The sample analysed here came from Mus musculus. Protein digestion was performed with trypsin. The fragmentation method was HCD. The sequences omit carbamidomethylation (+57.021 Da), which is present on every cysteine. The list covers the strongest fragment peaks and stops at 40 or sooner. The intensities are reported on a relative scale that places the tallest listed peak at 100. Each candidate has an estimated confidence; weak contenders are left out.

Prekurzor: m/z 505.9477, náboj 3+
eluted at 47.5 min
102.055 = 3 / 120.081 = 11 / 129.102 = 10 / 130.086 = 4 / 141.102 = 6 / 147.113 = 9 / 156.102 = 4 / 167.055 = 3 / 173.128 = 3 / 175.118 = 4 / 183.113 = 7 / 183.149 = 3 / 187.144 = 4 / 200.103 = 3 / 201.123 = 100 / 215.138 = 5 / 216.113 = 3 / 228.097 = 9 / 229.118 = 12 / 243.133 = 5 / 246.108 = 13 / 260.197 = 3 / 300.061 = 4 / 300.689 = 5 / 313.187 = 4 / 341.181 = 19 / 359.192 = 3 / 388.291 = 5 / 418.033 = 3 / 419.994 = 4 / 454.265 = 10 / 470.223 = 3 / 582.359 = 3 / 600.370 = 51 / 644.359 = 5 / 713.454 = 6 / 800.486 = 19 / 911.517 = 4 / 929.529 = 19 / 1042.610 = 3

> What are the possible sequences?
DLSGTLESIPDKLK [99%]

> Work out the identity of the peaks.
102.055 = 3 Imm-E / 120.081 = 11 ? / 129.102 = 10 y1-H2O / 130.086 = 4 y1-NH3 / 141.102 = 6 ? / 147.113 = 9 y1 / 156.102 = 4 ? / 167.055 = 3 ? / 173.128 = 3 ? / 175.118 = 4 ? / 183.113 = 7 ? / 183.149 = 3 ? / 187.144 = 4 int. TL-CO / 200.103 = 3 ? / 201.123 = 100 a2 / 215.138 = 5 int. TL / 216.113 = 3 ? / 228.097 = 9 int. SGT-H2O / 229.118 = 12 b2 / 243.133 = 5 int. LE / 246.108 = 13 int. SGT / 260.197 = 3 y2 / 300.061 = 4 ? / 300.689 = 5 y5^2+ / 313.187 = 4 ? / 341.181 = 19 int. PDK / 359.192 = 3 int. LSGT / 388.291 = 5 y3 / 418.033 = 3 ? / 419.994 = 4 ? / 454.265 = 10 int. IPDK / 470.223 = 3 ? / 582.359 = 3 y5-H2O / 600.370 = 51 y5 / 644.359 = 5 y12^2+ / 713.454 = 6 y6 / 800.486 = 19 y7 / 911.517 = 4 y8-H2O / 929.529 = 19 y8 / 1042.610 = 3 y9

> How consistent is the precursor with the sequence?
The error is +1.4 ppm relative to the theoretical m/z of 505.9470.

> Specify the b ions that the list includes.
b2.

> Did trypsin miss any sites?
1, located after K12.